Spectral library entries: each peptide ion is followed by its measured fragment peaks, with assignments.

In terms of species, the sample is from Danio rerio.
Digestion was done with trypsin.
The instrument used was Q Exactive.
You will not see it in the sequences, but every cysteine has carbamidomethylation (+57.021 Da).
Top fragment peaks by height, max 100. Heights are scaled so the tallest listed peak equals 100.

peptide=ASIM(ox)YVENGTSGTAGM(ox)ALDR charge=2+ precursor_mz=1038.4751
152.055=3
175.119=21 (y1+)
212.102=6
254.149=10 (b3-H2O+)
258.146=4
261.128=4
261.155=9
272.162=8 (b3+)
274.189=5
283.103=4
290.143=4 (y2+)
299.170=4
308.088=16
311.105=8
343.234=5
358.138=5
382.177=4
401.181=5 (b4-H2O+)
403.229=4 (y3+)
419.195=11 (b4+)
430.006=3
433.206=4
441.247=7
442.226=6
459.255=34
466.185=7
518.264=5 (b5-CH4SO+)
544.306=15
554.268=6
555.239=6
556.268=4
573.301=5
580.233=6
582.263=6 (b5+)
602.329=5
604.338=7
663.322=9 (b6-H2O+)
675.806=4
677.279=4
678.319=8 (y6+)
680.349=100
680.462=8
724.366=3
749.360=7 (y7+)
758.372=6
795.381=20
800.321=5
836.927=5
902.426=5
903.446=4
907.422=9 (y9+)
911.962=7
930.463=7 (y10-CH4SO+)
942.390=5
956.419=5
967.472=4
974.428=6
975.515=14
994.460=14 (y10+)
1000.581=5
1006.435=6
1020.449=8
1021.440=19
1031.493=5
1088.532=9 (y12-CH4SO+)
1152.527=17 (y12+)
1184.570=6
1202.573=15 (y13-CH4SO+)
1204.543=6
1266.578=13 (y13+)
1314.595=5
1331.633=23
1377.603=8 (y14-H2O+)
1395.627=22 (y14+)
1430.683=11 (y15-CH4SO+)
1472.739=6
1479.714=5
1494.679=8 (y15+)
1593.754=8 (y16-CH4SO+)
1657.750=10 (y16+)
Probability: 99%

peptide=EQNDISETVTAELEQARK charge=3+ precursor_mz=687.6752
147.112=26 (y1+)
155.081=8
157.060=12
157.133=11
171.112=8
173.128=30
175.071=12
175.119=27
183.112=16
185.164=15
187.107=16
189.087=10
197.128=16
200.101=12
200.139=13
201.123=43
203.065=40
203.083=9
212.103=21
213.086=14
213.159=11
215.138=26
216.098=12
217.081=22
217.517=11
223.070=12
226.082=9
228.133=21
229.117=19
230.076=28
240.097=44 (b2-H2O+)
241.080=12 (b2-NH3+)
242.149=13
243.132=9
244.092=10
245.075=9
258.108=17 (b2+)
258.146=9
260.196=15
263.100=8
300.117=22 (internal-SET-H2O)
318.129=24 (internal-SET)
329.143=13 (internal-EQA)
332.107=48
337.113=15
340.153=9
343.161=16 (internal-NDI)
354.139=20 (b3-H2O+)
360.157=11
374.245=10 (y3+)
399.185=13
423.162=11
431.179=9
452.139=21
469.164=46 (b4-H2O+)
472.760=8 (y8++)
476.256=13
502.307=16 (y4+)
523.280=12 (y9++)
571.288=8
572.817=11 (y10++)
590.312=39
623.338=20 (y11++)
631.346=23 (y5+)
643.334=8
660.348=14
670.386=23
703.394=36
722.368=11 (y13-H2O++)
731.378=50 (y13++)
744.438=46 (y6+)
787.917=13 (y14++)
788.412=34
803.409=19
805.451=9
816.487=27
836.415=9 (y15-H2O++)
845.432=10 (y15++)
857.415=8
873.476=39 (y7+)
887.481=12
902.940=11
905.470=8
917.465=19
920.487=10
927.511=13
935.482=11
944.516=46 (y8+)
945.521=64
1001.521=14
1028.532=10 (y9-NH3+)
1044.586=23
1045.564=100 (y9+)
1062.547=13
1132.475=8
1144.635=28 (y10+)
1145.623=16
1245.664=24 (y11+)
1374.718=9 (y12+)
1461.735=18 (y13+)
Probability: 99%